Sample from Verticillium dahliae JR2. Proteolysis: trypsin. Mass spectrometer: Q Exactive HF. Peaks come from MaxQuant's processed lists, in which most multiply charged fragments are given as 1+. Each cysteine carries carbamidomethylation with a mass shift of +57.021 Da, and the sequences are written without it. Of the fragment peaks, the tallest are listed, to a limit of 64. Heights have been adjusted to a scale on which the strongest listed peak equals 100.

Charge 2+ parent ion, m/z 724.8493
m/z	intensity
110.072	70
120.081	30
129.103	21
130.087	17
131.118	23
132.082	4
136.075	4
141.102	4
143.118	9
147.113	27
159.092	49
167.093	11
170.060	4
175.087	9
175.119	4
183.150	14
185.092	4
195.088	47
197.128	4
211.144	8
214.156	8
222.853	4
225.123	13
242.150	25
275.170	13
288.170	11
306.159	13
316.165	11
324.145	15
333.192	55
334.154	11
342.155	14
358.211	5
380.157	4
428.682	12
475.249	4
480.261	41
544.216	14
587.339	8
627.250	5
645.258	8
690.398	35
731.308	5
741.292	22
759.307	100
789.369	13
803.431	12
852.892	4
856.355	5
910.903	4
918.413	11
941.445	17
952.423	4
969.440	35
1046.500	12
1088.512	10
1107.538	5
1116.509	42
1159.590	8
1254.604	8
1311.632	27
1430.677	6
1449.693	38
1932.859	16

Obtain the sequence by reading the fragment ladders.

The precursor has m/z 724.8493 and charge 2+, which gives a neutral mass of 1447.684 Da.

Starting from water plus a proton (19.018), the y series reads from the C-terminus:
y1 147.113: +128.095 = K
y2 333.192: +186.079 = W
y3 480.261: +147.069 = F
y5 690.398: +210.137 = perhaps L/I + P (order unknown)
y? 1107.538: +417.140 = a stretch of undetermined residues
y? 1254.604: +147.066 = F
y? 1311.632: +57.028 = G
What is left from the last y ion to MH+: 137.06 = H

b-ion series, N-terminus onward, starting at 1.007 (a proton):
b2 195.088: +194.081 = perhaps G + H (order unknown)
b3 342.155: +147.067 = F
b5 544.216: +202.061 = perhaps A + M, or D + S (order unknown)
b6 645.258: +101.042 = T
b7 759.307: +114.049 = N
b8 856.355: +97.048 = P
b9 969.440: +113.085 = L/I
b10 1116.509: +147.069 = F
Last b ion to MH+ minus water: 314.17 = perhaps K + W (order unknown)

From these steps alone: HGF<gap 202.061>TNPLFWK. Each L may be isoleucine.

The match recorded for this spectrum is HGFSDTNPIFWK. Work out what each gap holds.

The gap of 202.061 is SD, calculated 202.059.
Its calculated mass is 1447.688 Da, and the precursor gives 1447.684.

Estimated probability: 99%
Assignments:
y1+ 147.11
y2+ 333.19
y3+ 480.26
y5+ 690.40
y9+ 1107.54
y10+ 1254.60
y11+ 1311.63
b2+ 195.09
b3+ 342.16
b5+ 544.22
b6+ 645.26
b7+ 759.31
b7++ 380.16
b8+ 856.36
b8++ 428.68
b9+ 969.44
b10+ 1116.51
y1-H2O+ 129.10
y1-NH3+ 130.09
y2-NH3+ 316.17
b3-H2O+ 324.15
b6-H2O+ 627.25
b7-H2O+ 741.29
b9-NH3+ 952.42
a2+ 167.09
a7+ 731.31
a9+ 941.45
a10+ 1088.51
int PI-CO 183.15
int PI 211.14
int FW-CO 306.16
int FW 334.15
int PIF 358.21
imm(H) 110.07
imm(F) 120.08
imm(W) 159.09